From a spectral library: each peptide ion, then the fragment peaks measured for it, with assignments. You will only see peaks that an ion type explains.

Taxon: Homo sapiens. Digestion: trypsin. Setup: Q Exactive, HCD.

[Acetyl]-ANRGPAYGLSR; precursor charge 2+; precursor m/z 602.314
136.076[34] (Y immonium)
155.081[8] (internal-GP)
158.092[34] (y1-NH3)
169.097[11] (internal-PA)
175.119[100] (y1)
228.098[22] (b2)
245.124[35] (y2-NH3)
375.234[8] (y3)
384.198[33] (b3)
424.194[22] (b4-NH3)
432.256[34] (y4)
441.220[24] (b4)
521.247[8] (b5-NH3)
592.281[9] (b6-NH3)
593.309[9] (precursor-H2O++)
595.320[39] (y5)
609.311[42] (b6)
666.355[9] (y6)
744.375[11] (a7)
763.412[52] (y7)
772.374[8] (b7)
801.399[19] (a8)
820.433[90] (y8)
829.395[70] (b8)
914.486[32] (a9)
942.483[12] (b9)
Certainty: almost certain

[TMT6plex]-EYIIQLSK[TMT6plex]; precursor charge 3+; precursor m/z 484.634
136.076[10] (Y immonium)
230.170[49] (whole tag)
242.150[3] (internal-IQ)
331.219[13] (a1)
343.724[7] (y4-H2O++)
359.213[43] (b1)
376.276[52] (y1)
463.308[93] (y2)
494.283[22] (a2)
522.276[100] (b2)
576.392[41] (y3)
607.366[30] (a3)
635.360[97] (b3)
687.427[15] (y4-NH3)
704.451[9] (y4)
748.444[33] (b4)
876.502[10] (b5)
Certainty: almost certain

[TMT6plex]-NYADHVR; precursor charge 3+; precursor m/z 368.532
136.076[74] (Y immonium)
158.092[10] (y1-NH3)
175.119[50] (y1)
206.127[19] (y3++)
209.140[12] (internal-HV-CO)
230.170[56] (whole tag)
237.134[10] (internal-HV)
253.093[23] (internal-DH)
257.160[6] (y2-NH3)
274.187[35] (y2)
316.218[21] (a1)
324.130[5] (internal-ADH)
344.213[100] (b1)
352.162[6] (internal-DHV)
394.219[6] (y3-NH3)
411.246[47] (y3)
479.282[30] (a2)
507.276[40] (b2)
526.272[21] (y4)
578.315[7] (b3)
597.310[8] (y5)
693.341[14] (b4)
Certainty: almost certain

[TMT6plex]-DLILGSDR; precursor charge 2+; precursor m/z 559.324
158.092[22] (y1-NH3)
175.119[100] (y1)
230.170[92] (whole tag)
273.119[13] (y2-NH3)
345.196[48] (b1)
417.172[7] (y4-NH3)
430.286[19] (a2)
434.199[7] (y4)
458.280[57] (b2)
543.369[16] (a3)
547.284[6] (y5)
550.317[6] (precursor-H2O++)
571.365[54] (b3)
660.366[14] (y6)
684.449[27] (b4)
741.469[6] (b5)
773.450[39] (y7)
Certainty: almost certain

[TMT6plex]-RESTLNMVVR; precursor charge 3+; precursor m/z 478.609
158.092[22] (y1-NH3)
175.119[79] (y1)
193.639[6] (b1++)
230.170[100] (whole tag)
257.160[14] (y2-NH3)
274.187[12] (y2)
373.256[22] (y3)
465.764[83] (b6++)
504.295[14] (y4)
531.286[14] (b7++)
580.816[6] (b8++)
601.315[5] (y5-NH3)
618.338[35] (y5)
686.368[6] (b4-NH3)
731.423[13] (y6)
799.452[5] (b5-NH3)
930.518[7] (b6)
Certainty: almost certain

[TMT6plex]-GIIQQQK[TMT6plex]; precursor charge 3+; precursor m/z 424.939
230.170[31] (whole tag)
244.157[2] (y2-NH3++)
259.197[4] (a1)
287.191[29] (b1)
372.280[45] (a2)
376.275[46] (y1)
400.275[100] (b2)
485.365[10] (a3)
486.323[2] (y2-H2O)
487.307[15] (y2-NH3)
504.334[20] (y2)
513.360[43] (b3)
613.421[3] (a4)
615.366[11] (y3-NH3)
632.392[9] (y3)
641.418[13] (b4)
Certainty: almost certain